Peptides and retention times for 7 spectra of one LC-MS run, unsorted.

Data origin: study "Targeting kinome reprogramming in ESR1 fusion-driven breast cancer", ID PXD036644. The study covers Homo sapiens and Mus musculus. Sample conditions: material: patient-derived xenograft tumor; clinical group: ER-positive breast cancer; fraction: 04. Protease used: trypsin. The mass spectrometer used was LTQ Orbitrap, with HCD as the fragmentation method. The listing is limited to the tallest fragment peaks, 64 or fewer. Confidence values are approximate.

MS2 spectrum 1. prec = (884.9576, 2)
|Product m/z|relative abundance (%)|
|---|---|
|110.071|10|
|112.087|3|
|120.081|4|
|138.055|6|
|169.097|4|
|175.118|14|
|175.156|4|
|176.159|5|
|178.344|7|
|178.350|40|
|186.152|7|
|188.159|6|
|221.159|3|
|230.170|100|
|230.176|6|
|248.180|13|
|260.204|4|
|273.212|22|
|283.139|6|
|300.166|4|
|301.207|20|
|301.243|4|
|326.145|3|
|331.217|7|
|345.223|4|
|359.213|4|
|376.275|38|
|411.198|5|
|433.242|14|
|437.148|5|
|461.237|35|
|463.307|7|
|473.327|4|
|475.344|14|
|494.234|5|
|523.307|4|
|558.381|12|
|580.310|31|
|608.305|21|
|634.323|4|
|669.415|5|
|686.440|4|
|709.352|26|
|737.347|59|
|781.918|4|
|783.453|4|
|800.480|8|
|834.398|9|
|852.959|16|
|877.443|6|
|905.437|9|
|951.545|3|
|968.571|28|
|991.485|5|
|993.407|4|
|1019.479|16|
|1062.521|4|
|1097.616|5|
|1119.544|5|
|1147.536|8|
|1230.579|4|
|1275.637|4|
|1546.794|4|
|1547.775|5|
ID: (tmt)-AC(cam)FEPANQM(ox)VK(tmt) [confident]
Assigned peaks:
mz,ion
120.081,imm(F)
230.170,cleaved tag
273.212,a1
283.139,int(PAN)
301.207,b1
376.275,y1
411.198,int(PANQ)
433.242,a2
437.148,int(C(cam)FE)
461.237,b2
475.344,y2
558.381,y3-CH4SO
580.310,a3
608.305,b3
686.440,y4-CH4SO
709.352,a4
737.347,b4
800.480,y5-CH4SO
834.398,b5
852.959,parent-CH4SO(2+)
877.443,a6
905.437,b6
968.571,y7-CH4SO
991.485,a7
1019.479,b7
1097.616,y8-CH4SO
1119.544,a8
1147.536,b8
1230.579,b9-CH4SO
RT: 45.9 min

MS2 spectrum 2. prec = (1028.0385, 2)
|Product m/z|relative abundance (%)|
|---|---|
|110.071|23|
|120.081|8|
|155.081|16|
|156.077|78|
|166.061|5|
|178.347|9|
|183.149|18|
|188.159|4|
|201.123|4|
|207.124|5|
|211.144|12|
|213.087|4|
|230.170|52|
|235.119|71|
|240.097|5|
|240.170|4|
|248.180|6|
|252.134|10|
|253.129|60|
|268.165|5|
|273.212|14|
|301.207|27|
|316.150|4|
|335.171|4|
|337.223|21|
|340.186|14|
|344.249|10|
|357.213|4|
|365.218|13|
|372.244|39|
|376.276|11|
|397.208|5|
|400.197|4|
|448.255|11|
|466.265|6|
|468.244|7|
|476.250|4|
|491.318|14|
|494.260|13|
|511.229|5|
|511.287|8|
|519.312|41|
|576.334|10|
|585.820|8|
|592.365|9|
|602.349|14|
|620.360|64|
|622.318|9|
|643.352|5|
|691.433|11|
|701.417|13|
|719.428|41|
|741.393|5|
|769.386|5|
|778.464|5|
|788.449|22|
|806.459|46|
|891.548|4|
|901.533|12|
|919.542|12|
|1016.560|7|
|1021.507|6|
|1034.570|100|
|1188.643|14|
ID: (tmt)-AAFTVSLDPGPLEQFPH [confident]
Assigned peaks:
mz,ion
110.071,imm(H)
120.081,imm(F)
155.081,int(PG)
156.077,y1
183.149,int(PL-CO)
201.123,int(TV)
211.144,int(PL)
213.087,int(DP)
230.170,cleaved tag
235.119,y2-H2O
252.134,int(PGP)
253.129,y2
268.165,int(GPL)
273.212,a1
301.207,b1
316.150,int(SLD)
340.186,int(PLE)
344.249,a2
365.218,int(PGPL)
372.244,b2
397.208,int(GPLE)
400.197,y3
468.244,int(PLEQ)
491.318,a3
494.260,int(PGPLE)
511.229,y4-NH3
519.312,b3
592.365,a4
602.349,b4-H2O
620.360,b4
622.318,int(PGPLEQ)
691.433,a5
701.417,b5-H2O
719.428,b5
778.464,a6
788.449,b6-H2O
806.459,b6
891.548,a7
901.533,b7-H2O
919.542,b7
1016.560,b8-H2O
1021.507,y9
1034.570,b8
1188.643,b10
RT: 94.6 min

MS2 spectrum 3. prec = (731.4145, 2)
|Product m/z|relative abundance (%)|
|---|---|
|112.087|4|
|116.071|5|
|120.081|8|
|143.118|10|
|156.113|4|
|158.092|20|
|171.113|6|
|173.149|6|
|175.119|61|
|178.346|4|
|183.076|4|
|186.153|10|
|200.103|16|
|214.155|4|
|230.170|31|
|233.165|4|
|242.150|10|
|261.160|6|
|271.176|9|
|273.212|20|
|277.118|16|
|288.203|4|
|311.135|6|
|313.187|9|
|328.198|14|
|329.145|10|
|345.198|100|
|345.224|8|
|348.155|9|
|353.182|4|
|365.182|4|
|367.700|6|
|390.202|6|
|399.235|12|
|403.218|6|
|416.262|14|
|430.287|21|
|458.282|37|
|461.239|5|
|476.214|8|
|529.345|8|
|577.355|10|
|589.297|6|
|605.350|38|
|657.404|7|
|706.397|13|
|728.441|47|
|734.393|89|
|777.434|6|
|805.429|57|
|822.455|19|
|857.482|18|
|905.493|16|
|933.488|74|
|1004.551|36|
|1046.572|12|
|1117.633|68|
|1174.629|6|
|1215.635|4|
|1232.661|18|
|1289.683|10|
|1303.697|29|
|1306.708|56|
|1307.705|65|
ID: (tmt)-DIFEAQIAGLR [confident]
Assigned peaks:
mz,ion
112.087,imm(R-NH3)
120.081,imm(F)
143.118,int(GL-CO)
158.092,y1-NH3
171.113,int(GL)
175.119,y1
200.103,int(AQ)
214.155,int(QI-CO)
230.170,cleaved tag
233.165,int(IF-CO)
242.150,int(QI)
261.160,int(IF)
271.176,y2-NH3
277.118,int(FE)
288.203,y2
311.135,int(EAQ-H2O)
313.187,int(AQI)
328.198,y3-NH3
329.145,int(EAQ)
345.198,b1
345.224,y3
348.155,int(FEA)
390.202,int(IFE)
399.235,y4-NH3
416.262,y4
430.287,a2
458.282,b2
461.239,int(IFEA)
476.214,int(FEAQ)
529.345,y5
577.355,a3
605.350,b3
657.404,y6
706.397,a4
728.441,y7
734.393,b4
777.434,a5
805.429,b5
857.482,y8
905.493,a6
933.488,b6
1004.551,y9
1046.572,b7
1117.633,y10
1174.629,b9
RT: 76.7 min

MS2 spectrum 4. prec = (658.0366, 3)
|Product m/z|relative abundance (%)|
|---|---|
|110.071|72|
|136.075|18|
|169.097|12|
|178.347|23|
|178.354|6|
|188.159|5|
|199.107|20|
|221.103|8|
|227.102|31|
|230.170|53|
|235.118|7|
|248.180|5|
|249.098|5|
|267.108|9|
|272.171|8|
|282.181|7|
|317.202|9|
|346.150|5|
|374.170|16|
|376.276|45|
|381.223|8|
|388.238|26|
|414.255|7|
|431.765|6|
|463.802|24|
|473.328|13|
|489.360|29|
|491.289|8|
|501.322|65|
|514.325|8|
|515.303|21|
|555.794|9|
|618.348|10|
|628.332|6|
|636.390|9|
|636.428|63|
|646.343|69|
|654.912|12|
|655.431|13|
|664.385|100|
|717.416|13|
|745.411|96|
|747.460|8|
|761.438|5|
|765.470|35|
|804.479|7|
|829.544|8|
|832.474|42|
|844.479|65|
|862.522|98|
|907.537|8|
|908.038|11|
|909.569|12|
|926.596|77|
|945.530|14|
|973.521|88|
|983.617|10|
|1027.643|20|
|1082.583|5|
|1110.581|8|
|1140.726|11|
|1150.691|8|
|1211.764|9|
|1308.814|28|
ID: (tmt)-PSTMVVEHPEFLK(tmt) [confident]
Assigned peaks:
mz,ion
110.071,imm(H)
199.107,int(PE-CO)
227.102,int(PE)
230.170,cleaved tag
235.118,int(HP)
249.098,int(EH-H2O)
267.108,int(EH)
374.170,int(PEF)
376.276,y1
414.255,b2
431.765,y5(2+)
489.360,y2
491.289,y6-H2O(2+)
515.303,b3
555.794,b8(2+)
618.348,a4
628.332,b4-H2O
636.428,y3
646.343,b4
717.416,a5
745.411,b5
747.460,y4-H2O
765.470,y4
844.479,b6
862.522,y5
945.530,a7
973.521,b7
1082.583,a8
1110.581,b8
RT: 67.1 min

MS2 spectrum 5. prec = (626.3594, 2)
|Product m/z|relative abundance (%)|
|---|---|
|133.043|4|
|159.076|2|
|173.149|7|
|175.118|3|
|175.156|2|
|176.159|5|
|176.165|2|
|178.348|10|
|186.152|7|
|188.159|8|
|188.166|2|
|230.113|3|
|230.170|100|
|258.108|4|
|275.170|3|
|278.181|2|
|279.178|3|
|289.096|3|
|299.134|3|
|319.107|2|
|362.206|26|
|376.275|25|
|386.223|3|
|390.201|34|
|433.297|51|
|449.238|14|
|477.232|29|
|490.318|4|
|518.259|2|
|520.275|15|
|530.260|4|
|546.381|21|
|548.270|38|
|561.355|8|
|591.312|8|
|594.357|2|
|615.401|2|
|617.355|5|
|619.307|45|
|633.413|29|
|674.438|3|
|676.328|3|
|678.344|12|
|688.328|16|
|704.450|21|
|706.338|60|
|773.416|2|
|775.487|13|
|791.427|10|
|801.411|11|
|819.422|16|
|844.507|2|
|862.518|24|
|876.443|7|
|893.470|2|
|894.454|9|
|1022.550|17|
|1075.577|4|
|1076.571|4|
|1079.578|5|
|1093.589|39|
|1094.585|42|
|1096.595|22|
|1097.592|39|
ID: (tmt)-C(cam)SAASIGK(tmt) [confident]
Assigned peaks:
mz,ion
133.043,imm(C(cam))
159.076,int(SA)
230.113,int(SAA)
230.170,cleaved tag
362.206,a1
376.275,y1
390.201,b1
433.297,y2
449.238,a2
477.232,b2
520.275,a3
530.260,b3-H2O
546.381,y3
548.270,b3
591.312,a4
615.401,y4-H2O
617.355,parent-H2O(2+)
619.307,b4
633.413,y4
678.344,a5
688.328,b5-H2O
704.450,y5
706.338,b5
775.487,y6
791.427,a6
801.411,b6-H2O
819.422,b6
844.507,y7-H2O
862.518,y7
876.443,b7
RT: 35.4 min

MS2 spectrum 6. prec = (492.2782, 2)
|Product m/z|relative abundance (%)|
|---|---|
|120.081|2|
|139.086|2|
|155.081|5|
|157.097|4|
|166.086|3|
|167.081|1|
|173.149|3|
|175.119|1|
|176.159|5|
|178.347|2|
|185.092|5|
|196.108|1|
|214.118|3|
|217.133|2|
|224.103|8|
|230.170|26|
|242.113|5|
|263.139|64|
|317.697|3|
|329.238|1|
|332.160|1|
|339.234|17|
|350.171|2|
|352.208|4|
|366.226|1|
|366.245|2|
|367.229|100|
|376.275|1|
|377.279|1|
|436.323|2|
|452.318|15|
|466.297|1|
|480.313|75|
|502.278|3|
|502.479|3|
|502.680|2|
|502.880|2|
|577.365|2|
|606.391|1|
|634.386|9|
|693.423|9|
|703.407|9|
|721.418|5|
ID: (tmt)-HIPGSPF [confident]
Assigned peaks:
mz,ion
120.081,imm(F)
155.081,int(PG)
157.097,int(SP-CO)
166.086,y1
167.081,int(SP-H2O)
185.092,int(SP)
224.103,int(PGS-H2O)
230.170,cleaved tag
242.113,int(PGS)
263.139,y2
317.697,b4(2+)
332.160,y3-H2O
339.234,a1
350.171,y3
352.208,b5-H2O(2+)
367.229,b1
452.318,a2
480.313,b2
577.365,b3
606.391,a4
634.386,b4
693.423,a5
703.407,b5-H2O
721.418,b5
RT: 56.2 min

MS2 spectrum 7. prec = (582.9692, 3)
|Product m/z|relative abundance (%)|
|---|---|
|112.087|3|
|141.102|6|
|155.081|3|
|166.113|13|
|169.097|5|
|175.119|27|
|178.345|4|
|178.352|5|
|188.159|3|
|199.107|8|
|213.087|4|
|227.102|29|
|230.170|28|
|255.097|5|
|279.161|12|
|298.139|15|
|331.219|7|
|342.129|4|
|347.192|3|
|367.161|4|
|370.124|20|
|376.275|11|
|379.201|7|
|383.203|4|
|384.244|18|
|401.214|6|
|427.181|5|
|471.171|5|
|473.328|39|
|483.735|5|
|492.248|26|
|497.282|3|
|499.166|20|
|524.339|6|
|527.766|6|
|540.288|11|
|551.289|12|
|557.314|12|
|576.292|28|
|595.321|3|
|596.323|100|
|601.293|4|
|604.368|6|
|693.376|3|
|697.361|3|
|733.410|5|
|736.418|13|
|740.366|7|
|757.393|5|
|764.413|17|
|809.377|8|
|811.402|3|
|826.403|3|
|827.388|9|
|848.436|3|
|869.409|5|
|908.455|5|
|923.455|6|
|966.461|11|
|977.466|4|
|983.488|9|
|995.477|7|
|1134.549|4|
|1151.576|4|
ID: (tmt)-PGPDPAPEAEPERR [confident]
Assigned peaks:
mz,ion
112.087,imm(R-NH3)
141.102,int(PA-CO)
155.081,int(GP)
166.113,y2(2+)
169.097,int(PA)
175.119,y1
199.107,int(PE-CO)
213.087,int(PD)
227.102,int(PE)
230.170,cleaved tag
279.161,y4(2+)
298.139,int(APE)
331.219,y2
367.161,int(GPDP)
379.201,y6(2+)
383.203,int(PER)
384.244,b2
427.181,int(PEAE)
483.735,y8-NH3(2+)
492.248,y8(2+)
527.766,y9(2+)
540.288,y4-NH3
557.314,y4
576.292,y10(2+)
596.323,b4
693.376,b5
736.418,a6
740.366,y6-NH3
757.393,y6
764.413,b6
869.409,y7-NH3
966.461,y8-NH3
983.488,y8
1134.549,y10-NH3
1151.576,y10
RT: 30.3 min